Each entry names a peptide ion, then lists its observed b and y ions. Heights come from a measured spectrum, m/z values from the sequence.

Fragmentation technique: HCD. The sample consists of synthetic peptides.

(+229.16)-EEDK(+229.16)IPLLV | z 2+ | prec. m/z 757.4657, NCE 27
mz:231.170 ab:30 [y2]
mz:359.213 ab:50 [b1]
mz:441.307 ab:190 [y4]
mz:480.774 ab:50 [b4²⁺]
mz:488.255 ab:40 [b2]
mz:537.316 ab:539 [b5²⁺]
mz:554.391 ab:10 [y5]
mz:585.842 ab:60 [b6²⁺]
mz:603.282 ab:240 [b3]
mz:642.384 ab:689 [b7²⁺]
mz:698.926 ab:999 [b8²⁺]
mz:911.649 ab:150 [y6]
mz:960.540 ab:20 [b4]
mz:1026.676 ab:30 [y7]
mz:1073.624 ab:170 [b5]
mz:1155.719 ab:30 [y8]

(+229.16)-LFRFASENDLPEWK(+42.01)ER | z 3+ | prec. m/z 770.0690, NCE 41
mz:175.119 ab:440 [y1]
mz:304.162 ab:70 [y2]
mz:323.716 ab:120 [b3²⁺]
mz:343.254 ab:140 [b1]
mz:397.250 ab:20 [b4²⁺]
mz:432.768 ab:30 [b5²⁺]
mz:443.725 ab:50 [y6²⁺]
mz:474.267 ab:100 [y3]
mz:476.284 ab:30 [b6²⁺]
mz:490.323 ab:90 [b2]
mz:540.806 ab:90 [b7²⁺]
mz:597.827 ab:110 [b8²⁺]
mz:646.424 ab:20 [b3]
mz:655.341 ab:999 [b9²⁺]
mz:660.346 ab:370 [y4]
mz:711.883 ab:100 [b10²⁺]
mz:760.409 ab:40 [b11²⁺]
mz:789.389 ab:140 [y5]
mz:824.930 ab:50 [b12²⁺]
mz:864.529 ab:10 [b5]
mz:886.442 ab:509 [y6]
mz:983.476 ab:10 [y15²⁺]
mz:999.526 ab:230 [y7]
mz:1067.544 ab:10 [b15²⁺]
mz:1114.553 ab:30 [y8]
mz:1194.647 ab:10 [b8]
mz:1228.596 ab:30 [y9]
mz:1309.674 ab:150 [b9]
mz:1357.638 ab:10 [y10]
mz:1422.758 ab:20 [b10]
mz:1444.670 ab:10 [y11]
mz:1515.707 ab:10 [y12]

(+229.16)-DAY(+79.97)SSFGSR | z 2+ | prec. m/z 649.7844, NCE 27
mz:175.119 ab:689 [y1]
mz:262.151 ab:300 [y2]
mz:319.172 ab:649 [y3]
mz:345.197 ab:999 [b1]
mz:416.234 ab:160 [b2]
mz:466.241 ab:260 [y4]
mz:553.273 ab:90 [y5]
mz:659.264 ab:120 [b3]
mz:746.296 ab:160 [b4]
mz:833.328 ab:190 [b5]
mz:954.372 ab:420 [y8]
mz:980.396 ab:270 [b6]
mz:1124.450 ab:130 [b8]

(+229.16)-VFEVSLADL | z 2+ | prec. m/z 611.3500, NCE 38
mz:132.102 ab:240 [y1]
mz:247.129 ab:370 [y2]
mz:318.166 ab:40 [y3]
mz:329.239 ab:240 [b1]
mz:476.307 ab:270 [b2]
mz:605.350 ab:999 [b3]
mz:704.418 ab:579 [b4]
mz:791.450 ab:959 [b5]
mz:904.534 ab:170 [b6]
mz:975.571 ab:80 [b7]
mz:1090.598 ab:80 [b8]

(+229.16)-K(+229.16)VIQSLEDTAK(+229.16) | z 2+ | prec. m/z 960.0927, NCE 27
mz:376.276 ab:370 [y1]
mz:447.313 ab:150 [y2]
mz:548.361 ab:999 [y3]
mz:587.428 ab:330 [b1]
mz:663.387 ab:180 [y4]
mz:736.940 ab:40 [b9²⁺]
mz:772.458 ab:60 [b10²⁺]
mz:792.430 ab:120 [y5]
mz:799.581 ab:210 [b3]
mz:905.514 ab:80 [y6]
mz:927.639 ab:210 [b4]
mz:992.546 ab:130 [y7]
mz:1014.671 ab:70 [b5]
mz:1120.605 ab:150 [y8]
mz:1127.755 ab:60 [b6]
mz:1233.689 ab:120 [y9]
mz:1256.798 ab:80 [b7]
mz:1332.757 ab:140 [y10]
mz:1371.825 ab:440 [b8]
mz:1472.872 ab:70 [b9]
mz:1543.910 ab:90 [b10]

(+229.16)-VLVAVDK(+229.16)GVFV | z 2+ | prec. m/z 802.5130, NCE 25
mz:329.239 ab:310 [b1]
mz:442.323 ab:210 [b2]
mz:541.391 ab:340 [b3]
mz:592.394 ab:200 [b7²⁺]
mz:612.428 ab:190 [b4]
mz:620.905 ab:120 [b8²⁺]
mz:670.439 ab:999 [b9²⁺]
mz:711.497 ab:110 [b5]
mz:743.974 ab:569 [b10²⁺]
mz:778.502 ab:440 [y5]
mz:826.524 ab:370 [b6]
mz:893.529 ab:150 [y6]
mz:992.598 ab:90 [y7]
mz:1063.635 ab:190 [y8]
mz:1162.703 ab:90 [y9]
mz:1275.787 ab:140 [y10]

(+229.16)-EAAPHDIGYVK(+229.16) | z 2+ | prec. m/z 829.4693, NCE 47
mz:359.213 ab:999 [b1]
mz:368.203 ab:30 [b5²⁺]
mz:376.276 ab:330 [y1]
mz:425.716 ab:100 [b6²⁺]
mz:430.250 ab:919 [b2]
mz:475.344 ab:160 [y2]
mz:501.287 ab:619 [b3]
mz:598.340 ab:60 [b4]
mz:638.407 ab:50 [y3]
mz:695.429 ab:120 [y4]
mz:735.399 ab:30 [b5]
mz:808.513 ab:80 [y5]
mz:850.426 ab:140 [b6]
mz:923.540 ab:30 [y6]
mz:1020.531 ab:10 [b8]
mz:1060.599 ab:20 [y7]

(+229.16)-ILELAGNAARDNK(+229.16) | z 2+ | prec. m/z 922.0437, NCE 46
mz:343.254 ab:999 [b1]
mz:376.276 ab:400 [y1]
mz:456.338 ab:509 [b2]
mz:490.319 ab:380 [y2]
mz:585.381 ab:909 [b3]
mz:605.346 ab:140 [y3]
mz:698.465 ab:270 [b4]
mz:769.502 ab:140 [b5]
mz:826.524 ab:60 [b6]
mz:903.521 ab:50 [y6]
mz:940.567 ab:100 [b7]
mz:1145.622 ab:80 [y9]
mz:1258.707 ab:80 [y10]

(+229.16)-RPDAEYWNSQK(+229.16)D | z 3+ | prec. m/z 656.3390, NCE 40
mz:134.045 ab:20 [y1]
mz:193.639 ab:30 [b1²⁺]
mz:299.679 ab:999 [b3²⁺]
mz:335.198 ab:100 [b4²⁺]
mz:386.271 ab:190 [b1]
mz:399.719 ab:739 [b5²⁺]
mz:481.251 ab:370 [b6²⁺]
mz:483.324 ab:20 [b2]
mz:491.303 ab:500 [y2]
mz:574.290 ab:170 [b7²⁺]
mz:598.351 ab:260 [b3]
mz:619.361 ab:200 [y3]
mz:631.312 ab:230 [b8²⁺]
mz:669.388 ab:60 [b4]
mz:674.828 ab:70 [b9²⁺]
mz:706.393 ab:460 [y4]
mz:738.857 ab:20 [b10²⁺]
mz:798.431 ab:350 [b5]
mz:820.436 ab:340 [y5]
mz:917.486 ab:10 [b11²⁺]
mz:961.494 ab:220 [b6]
mz:1006.516 ab:70 [y6]
mz:1147.573 ab:40 [b7]
mz:1169.579 ab:20 [y7]
mz:1261.616 ab:30 [b8]
mz:1369.659 ab:20 [y9]

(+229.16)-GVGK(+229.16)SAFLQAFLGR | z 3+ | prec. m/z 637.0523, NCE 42
mz:175.119 ab:679 [y1]
mz:232.140 ab:220 [y2]
mz:287.192 ab:360 [b1]
mz:345.224 ab:160 [y3]
mz:386.260 ab:240 [b2]
mz:400.773 ab:110 [b4²⁺]
mz:443.282 ab:90 [b3]
mz:444.289 ab:230 [b5²⁺]
mz:476.274 ab:30 [y8²⁺]
mz:479.808 ab:669 [b6²⁺]
mz:492.293 ab:140 [y4]
mz:553.342 ab:999 [b7²⁺]
mz:563.330 ab:220 [y5]
mz:609.884 ab:569 [b8²⁺]
mz:673.913 ab:739 [b9²⁺]
mz:691.389 ab:170 [y6]
mz:709.432 ab:430 [b10²⁺]
mz:733.938 ab:20 [y11²⁺]
mz:762.448 ab:130 [y12²⁺]
mz:782.966 ab:60 [b11²⁺]
mz:804.473 ab:160 [y7]
mz:811.983 ab:50 [y13²⁺]
mz:868.019 ab:90 [b13²⁺]
mz:951.541 ab:120 [y8]
mz:958.609 ab:20 [b6]
mz:1022.578 ab:100 [y9]
mz:1105.677 ab:20 [b7]
mz:1109.610 ab:150 [y10]
mz:1218.761 ab:20 [b8]

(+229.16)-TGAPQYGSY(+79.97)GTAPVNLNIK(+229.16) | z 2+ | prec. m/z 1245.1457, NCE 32
mz:331.218 ab:170 [b1]
mz:376.276 ab:859 [y1]
mz:388.239 ab:190 [b2]
mz:459.276 ab:999 [b3]
mz:489.360 ab:270 [y2]
mz:556.329 ab:40 [b4]
mz:603.403 ab:310 [y3]
mz:684.388 ab:280 [b5]
mz:716.487 ab:130 [y4]
mz:830.530 ab:260 [y5]
mz:847.451 ab:180 [b6]
mz:903.455 ab:50 [y14²⁺]
mz:904.473 ab:110 [b7]
mz:991.505 ab:70 [b8]
mz:1016.011 ab:170 [y16²⁺]
mz:1026.651 ab:619 [y7]
mz:1097.688 ab:170 [y8]
mz:1255.757 ab:170 [y10]
mz:1463.641 ab:170 [b12]
mz:1642.840 ab:80 [y13]
mz:1773.805 ab:70 [b15]

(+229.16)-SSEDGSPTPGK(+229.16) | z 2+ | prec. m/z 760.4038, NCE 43
mz:317.202 ab:210 [b1]
mz:376.276 ab:200 [y1]
mz:404.234 ab:100 [b2]
mz:433.297 ab:70 [y2]
mz:530.350 ab:999 [y3]
mz:533.277 ab:150 [b3]
mz:631.398 ab:80 [y4]
mz:648.304 ab:599 [b4]
mz:705.325 ab:210 [b5]
mz:728.450 ab:240 [y5]
mz:792.357 ab:270 [b6]
mz:872.504 ab:140 [y7]
mz:990.458 ab:90 [b8]